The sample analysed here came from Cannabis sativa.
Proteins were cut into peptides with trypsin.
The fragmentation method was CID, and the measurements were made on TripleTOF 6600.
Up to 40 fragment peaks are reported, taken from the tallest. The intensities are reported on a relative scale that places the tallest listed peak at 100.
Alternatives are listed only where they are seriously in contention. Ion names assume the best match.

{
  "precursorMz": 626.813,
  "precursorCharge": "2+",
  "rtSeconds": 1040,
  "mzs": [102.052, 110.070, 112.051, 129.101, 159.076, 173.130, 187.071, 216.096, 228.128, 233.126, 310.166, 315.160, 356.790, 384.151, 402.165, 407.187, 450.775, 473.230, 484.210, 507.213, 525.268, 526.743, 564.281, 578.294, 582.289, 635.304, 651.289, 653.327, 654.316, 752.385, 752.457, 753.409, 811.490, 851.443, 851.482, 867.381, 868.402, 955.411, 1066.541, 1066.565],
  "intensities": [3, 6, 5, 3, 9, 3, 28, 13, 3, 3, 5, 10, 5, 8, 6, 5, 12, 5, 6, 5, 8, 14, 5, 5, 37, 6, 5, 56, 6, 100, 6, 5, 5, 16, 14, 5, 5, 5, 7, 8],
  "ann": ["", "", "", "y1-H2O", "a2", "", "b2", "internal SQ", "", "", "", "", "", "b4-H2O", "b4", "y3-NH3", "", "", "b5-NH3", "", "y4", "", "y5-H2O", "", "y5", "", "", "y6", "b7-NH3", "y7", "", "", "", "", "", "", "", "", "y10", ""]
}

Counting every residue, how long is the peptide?
Residues: 12.

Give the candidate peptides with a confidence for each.
GESQVVAGTNYK
Match confidence: confident, 99%

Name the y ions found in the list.
y4, y5, y6, y7 and y10.

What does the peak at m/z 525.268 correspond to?
That peak, m/z 525.268, is y4: the last 4 residues (TNYK), charge 1+.